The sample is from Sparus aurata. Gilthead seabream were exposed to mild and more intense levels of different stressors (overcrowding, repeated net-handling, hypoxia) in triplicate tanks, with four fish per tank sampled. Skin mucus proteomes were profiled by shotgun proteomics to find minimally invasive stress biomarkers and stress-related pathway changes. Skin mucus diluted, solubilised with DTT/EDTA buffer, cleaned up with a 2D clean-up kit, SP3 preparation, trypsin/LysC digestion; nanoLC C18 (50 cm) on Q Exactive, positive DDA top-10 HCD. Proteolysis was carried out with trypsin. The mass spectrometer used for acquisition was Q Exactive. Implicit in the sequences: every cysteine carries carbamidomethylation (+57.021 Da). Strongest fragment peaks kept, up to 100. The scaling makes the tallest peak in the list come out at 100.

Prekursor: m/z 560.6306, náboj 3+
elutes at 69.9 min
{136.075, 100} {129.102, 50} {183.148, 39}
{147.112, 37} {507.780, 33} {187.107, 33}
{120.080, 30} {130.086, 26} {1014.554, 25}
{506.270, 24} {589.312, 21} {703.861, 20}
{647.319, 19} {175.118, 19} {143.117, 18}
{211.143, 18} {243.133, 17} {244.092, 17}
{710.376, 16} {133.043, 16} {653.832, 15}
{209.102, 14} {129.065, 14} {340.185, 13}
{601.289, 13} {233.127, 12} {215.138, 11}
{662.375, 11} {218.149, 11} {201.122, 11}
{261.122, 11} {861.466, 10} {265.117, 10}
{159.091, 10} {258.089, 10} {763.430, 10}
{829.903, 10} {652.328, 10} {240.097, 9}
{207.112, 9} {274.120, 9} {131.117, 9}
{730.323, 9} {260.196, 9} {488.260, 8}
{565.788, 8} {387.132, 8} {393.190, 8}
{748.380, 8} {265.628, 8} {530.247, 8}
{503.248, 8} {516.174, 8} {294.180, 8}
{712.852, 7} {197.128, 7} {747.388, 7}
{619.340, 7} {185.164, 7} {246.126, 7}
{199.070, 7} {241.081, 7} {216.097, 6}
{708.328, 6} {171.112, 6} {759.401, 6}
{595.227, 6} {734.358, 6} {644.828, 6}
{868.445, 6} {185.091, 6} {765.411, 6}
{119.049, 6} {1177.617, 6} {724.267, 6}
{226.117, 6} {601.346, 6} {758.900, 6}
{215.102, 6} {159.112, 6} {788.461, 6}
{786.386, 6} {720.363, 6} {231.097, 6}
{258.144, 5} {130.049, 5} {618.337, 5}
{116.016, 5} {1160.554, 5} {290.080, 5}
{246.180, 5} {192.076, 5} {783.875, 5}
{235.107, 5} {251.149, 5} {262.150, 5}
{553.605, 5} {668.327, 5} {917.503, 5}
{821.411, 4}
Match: YPIEYPESDRAVLK (prob. 0.90)
Mods: none | Monoisotopic mass: 1678.8566 Da | Error: +7.9 ppm | Share of listed intensity explained: 37% | Backbone bonds with an ion: 9 of 13 | Taxon: Sparus aurata
Labelled peaks: 136.075 is immonium Y, 129.102 is y1-H2O, 147.112 is y1, 507.780 is y9^2, 130.086 is y1-NH3, 1014.554 is y9, 506.270 is y13^3, 589.312 is y10^2, 710.376 is y12^2, 653.832 is y11^2, 340.185 is int PIE, 233.127 is a2, 261.122 is b2, 260.196 is y2, 503.248 is b4, 759.401 is y13^2 M+1, 644.828 is y11-H2O^2, 1177.617 is y10, 758.900 is y13^2, 788.461 is y7, 917.503 is y8